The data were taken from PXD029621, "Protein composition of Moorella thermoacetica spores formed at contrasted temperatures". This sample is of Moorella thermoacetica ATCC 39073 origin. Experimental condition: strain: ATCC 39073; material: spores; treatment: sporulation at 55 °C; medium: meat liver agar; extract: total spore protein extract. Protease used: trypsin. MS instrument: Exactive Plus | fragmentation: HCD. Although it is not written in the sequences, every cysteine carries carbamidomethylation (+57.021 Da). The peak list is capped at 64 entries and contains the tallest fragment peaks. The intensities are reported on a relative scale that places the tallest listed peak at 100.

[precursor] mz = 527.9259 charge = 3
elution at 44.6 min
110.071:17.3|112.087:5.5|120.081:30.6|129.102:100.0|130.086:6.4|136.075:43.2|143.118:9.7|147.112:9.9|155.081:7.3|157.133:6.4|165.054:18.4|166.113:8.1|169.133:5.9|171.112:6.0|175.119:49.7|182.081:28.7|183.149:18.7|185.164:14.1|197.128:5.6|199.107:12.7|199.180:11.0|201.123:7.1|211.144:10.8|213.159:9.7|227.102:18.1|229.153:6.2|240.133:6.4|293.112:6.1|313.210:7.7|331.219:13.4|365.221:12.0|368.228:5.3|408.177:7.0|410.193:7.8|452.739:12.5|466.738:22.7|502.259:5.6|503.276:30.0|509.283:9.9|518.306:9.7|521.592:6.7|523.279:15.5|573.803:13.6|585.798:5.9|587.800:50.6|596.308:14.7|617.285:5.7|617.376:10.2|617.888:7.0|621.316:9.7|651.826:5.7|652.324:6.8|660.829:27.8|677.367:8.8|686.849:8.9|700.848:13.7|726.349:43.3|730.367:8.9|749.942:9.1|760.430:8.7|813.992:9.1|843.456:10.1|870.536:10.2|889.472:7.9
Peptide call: RRDGNYGLIEPEY (99%)
Chemical formula: C69H104N20O23
Theoretical neutral mass: 1580.7583 Da
Intensity explained: 22%
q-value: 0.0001
Precursor neutral mass: 1580.756 Da
Residues the ladder does not order: D3-G7, P11-E12
Assignments:
ion	m/z
immonium R-NH3	112.087
immonium Y	136.075
y(1)	182.081
y(2)-H2O	293.112
b(2)	313.210
y(3)	408.177
b(7)(2+)	410.193
b(8)(2+)	466.738
b(9)(2+)	523.279
b(10)(2+)	587.800
b(12)(2+)	700.848